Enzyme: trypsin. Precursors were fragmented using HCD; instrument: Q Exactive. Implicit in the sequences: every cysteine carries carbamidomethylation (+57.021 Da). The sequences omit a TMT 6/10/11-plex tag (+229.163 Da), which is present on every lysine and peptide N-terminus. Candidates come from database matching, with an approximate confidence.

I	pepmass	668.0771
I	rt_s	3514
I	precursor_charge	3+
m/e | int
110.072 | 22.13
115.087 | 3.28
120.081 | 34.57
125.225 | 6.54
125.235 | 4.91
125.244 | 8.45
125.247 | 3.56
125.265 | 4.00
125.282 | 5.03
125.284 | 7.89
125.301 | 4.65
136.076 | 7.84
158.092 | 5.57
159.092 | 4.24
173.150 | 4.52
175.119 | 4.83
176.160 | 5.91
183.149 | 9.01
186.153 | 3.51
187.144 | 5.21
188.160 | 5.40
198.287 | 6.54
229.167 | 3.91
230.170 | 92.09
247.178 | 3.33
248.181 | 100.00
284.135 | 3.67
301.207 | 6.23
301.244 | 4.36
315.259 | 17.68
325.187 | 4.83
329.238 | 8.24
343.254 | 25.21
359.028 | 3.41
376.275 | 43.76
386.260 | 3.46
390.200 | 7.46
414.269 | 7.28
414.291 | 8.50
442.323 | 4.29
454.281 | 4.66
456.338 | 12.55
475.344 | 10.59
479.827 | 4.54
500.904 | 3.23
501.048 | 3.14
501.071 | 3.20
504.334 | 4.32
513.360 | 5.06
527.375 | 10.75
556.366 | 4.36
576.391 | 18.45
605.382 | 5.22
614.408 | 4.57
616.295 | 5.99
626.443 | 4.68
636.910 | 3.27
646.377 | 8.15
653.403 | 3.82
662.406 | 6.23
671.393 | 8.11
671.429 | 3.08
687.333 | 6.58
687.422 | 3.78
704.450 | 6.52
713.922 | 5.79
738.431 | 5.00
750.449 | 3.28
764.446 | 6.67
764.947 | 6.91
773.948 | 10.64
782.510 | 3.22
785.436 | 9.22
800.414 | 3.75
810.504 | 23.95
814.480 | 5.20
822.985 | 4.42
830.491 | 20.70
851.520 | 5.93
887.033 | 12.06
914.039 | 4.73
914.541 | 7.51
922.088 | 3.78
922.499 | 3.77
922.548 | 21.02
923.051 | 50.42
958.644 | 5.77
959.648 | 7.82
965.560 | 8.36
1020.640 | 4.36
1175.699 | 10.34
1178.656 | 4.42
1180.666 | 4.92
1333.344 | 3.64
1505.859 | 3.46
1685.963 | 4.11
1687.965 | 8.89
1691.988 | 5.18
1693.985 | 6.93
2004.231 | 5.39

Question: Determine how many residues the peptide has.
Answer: Residues: 14.

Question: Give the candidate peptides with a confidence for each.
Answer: LLASGRPINFQTVK, very strong, 99%

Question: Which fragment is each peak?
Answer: 120.081 imm(F), 230.170 tag ion, 315.259 a1, 325.187 internal PIN, 343.254 b1, 376.275 y1, 414.269 b6^2, 454.281 b7-NH3^2, 456.338 b2, 475.344 y2, 527.375 b3, 576.391 y3, 614.408 b4, 662.406 precursor-NH3^3, 671.429 b5, 687.422 y4-NH3, 704.450 y4, 713.922 b11^2, 738.431 y11^2, 764.446 b12^2, 764.947 y12-H2O^2, 773.948 y12^2, 810.504 b6-NH3, 830.491 y13^2, 851.520 y5, 965.560 y6, 1020.640 b8-NH3, 1175.699 y8